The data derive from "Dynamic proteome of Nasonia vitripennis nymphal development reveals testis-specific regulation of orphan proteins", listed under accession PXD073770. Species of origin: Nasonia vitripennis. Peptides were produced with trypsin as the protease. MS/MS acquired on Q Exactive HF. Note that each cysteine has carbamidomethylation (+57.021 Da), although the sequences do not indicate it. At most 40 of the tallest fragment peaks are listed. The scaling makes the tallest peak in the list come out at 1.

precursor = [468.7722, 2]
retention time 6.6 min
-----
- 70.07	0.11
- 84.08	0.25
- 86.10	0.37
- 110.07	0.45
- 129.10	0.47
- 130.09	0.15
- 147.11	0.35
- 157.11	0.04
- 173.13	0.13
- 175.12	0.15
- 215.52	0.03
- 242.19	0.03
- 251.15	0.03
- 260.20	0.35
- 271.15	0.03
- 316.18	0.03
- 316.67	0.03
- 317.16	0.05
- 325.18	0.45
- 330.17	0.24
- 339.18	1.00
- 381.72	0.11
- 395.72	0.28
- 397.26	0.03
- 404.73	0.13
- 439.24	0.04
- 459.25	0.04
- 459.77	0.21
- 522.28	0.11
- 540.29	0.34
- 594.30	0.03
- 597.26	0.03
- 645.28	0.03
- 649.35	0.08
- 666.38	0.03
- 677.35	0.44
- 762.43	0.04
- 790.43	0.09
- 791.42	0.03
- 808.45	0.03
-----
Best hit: RNPATHLK - 99%
Modifications: none | Chemical formula: C40H69N15O11 | Error: -0.3 ppm | Share of listed intensity explained: 80% | From protein: Catalase (A0A7M7QCG1) | Residues: 272-279 | Organism: Nasonia vitripennis | Measured neutral mass: 935.530 Da | Residues the ladder does not order: R1-N2, P3-A4
Explained peaks:
339.18 → b6++
129.10 → y1-H2O
110.07 → immonium H
677.35 → b6
86.10 → immonium L/I
147.11 → y1
260.20 → y2
540.29 → b5
395.72 → b7++
84.08 → immonium K-NH3
330.17 → b6-H2O++
459.77 → precursor-H2O++
130.09 → y1-NH3
70.07 → immonium P
522.28 → b5-H2O
790.43 → b7
649.35 → a6
439.24 → b4
762.43 → y7-H2O
251.15 → int HL
271.15 → b2
242.19 → y2-H2O
397.26 → y3